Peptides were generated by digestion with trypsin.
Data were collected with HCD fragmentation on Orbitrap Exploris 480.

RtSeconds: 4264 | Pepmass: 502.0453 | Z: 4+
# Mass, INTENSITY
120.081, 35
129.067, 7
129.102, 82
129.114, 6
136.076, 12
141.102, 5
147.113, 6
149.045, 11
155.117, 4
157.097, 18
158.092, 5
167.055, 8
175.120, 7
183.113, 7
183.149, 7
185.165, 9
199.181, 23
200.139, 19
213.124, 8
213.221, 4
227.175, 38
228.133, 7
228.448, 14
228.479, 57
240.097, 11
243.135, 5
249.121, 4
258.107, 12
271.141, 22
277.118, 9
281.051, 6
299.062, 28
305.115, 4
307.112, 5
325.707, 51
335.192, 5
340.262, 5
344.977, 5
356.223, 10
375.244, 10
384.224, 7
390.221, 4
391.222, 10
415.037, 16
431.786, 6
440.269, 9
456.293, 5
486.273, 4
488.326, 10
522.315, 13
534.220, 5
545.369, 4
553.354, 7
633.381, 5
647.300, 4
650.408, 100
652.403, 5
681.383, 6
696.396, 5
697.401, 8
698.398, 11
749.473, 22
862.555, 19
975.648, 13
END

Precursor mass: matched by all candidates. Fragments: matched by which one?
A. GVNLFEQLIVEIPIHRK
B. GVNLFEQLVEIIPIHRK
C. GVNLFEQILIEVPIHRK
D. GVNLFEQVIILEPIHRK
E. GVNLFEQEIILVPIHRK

E, sequence GVNLFEQEIILVPIHRK.

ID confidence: 0.99
Fragment ions: Imm-F at 120.081 | a(2) at 129.102 | Imm-R at 129.114 | y(1) at 147.113 | b(2) at 157.097 | internal II-CO at 199.181 | internal NL-CO at 200.139 | internal II at 227.175 | internal NL at 228.133 | internal EQ-H2O at 240.097 | internal EI at 243.135 | internal FE-CO at 249.121 | internal EQ at 258.107 | b(3) at 271.141 | internal FE at 277.118 | y(5)(2+) at 325.707 | internal IIL at 340.262 | y(6)(2+) at 375.244 | b(4) at 384.224 | y(7)(2+) at 431.786 | y(3) at 440.269 | y(8)(2+) at 488.326 | internal FEQE at 534.220 | y(4) at 553.354 | y(5)-NH3 at 633.381 | y(5) at 650.408 | y(6) at 749.473 | y(7) at 862.555 | y(8) at 975.648